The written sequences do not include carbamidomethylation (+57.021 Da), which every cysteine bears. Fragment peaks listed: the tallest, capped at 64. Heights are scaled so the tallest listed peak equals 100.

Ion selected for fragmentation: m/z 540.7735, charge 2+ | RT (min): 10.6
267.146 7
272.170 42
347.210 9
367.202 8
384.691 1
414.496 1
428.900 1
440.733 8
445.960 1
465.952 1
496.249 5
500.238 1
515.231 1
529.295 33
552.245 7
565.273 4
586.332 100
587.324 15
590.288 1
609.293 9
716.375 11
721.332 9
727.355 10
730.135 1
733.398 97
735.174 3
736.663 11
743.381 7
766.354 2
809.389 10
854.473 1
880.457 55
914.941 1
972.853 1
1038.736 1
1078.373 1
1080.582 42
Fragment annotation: 272.17 y2+, 586.33 y5+, 733.40 y6+, 367.20 y6++, 880.46 y7+, 440.73 y7++, 552.25 b5+, 809.39 b7+, 716.38 y6-NH3+, 496.25 y8-H2O++
Peptide candidates:
1) AEFFGKEPR: 98%
Mods: none
Error: -7.0 ppm
Matched intensity: 66%
Bond coverage: 5 of 8
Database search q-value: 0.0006
Measured neutral mass: 1079.532 Da
Order not fixed by the main ion series: A1-E2, K6-E7, P8-R9

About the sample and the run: Proteins were subjected to digestion with trypsin. Acquisition instrument: timsTOF Pro.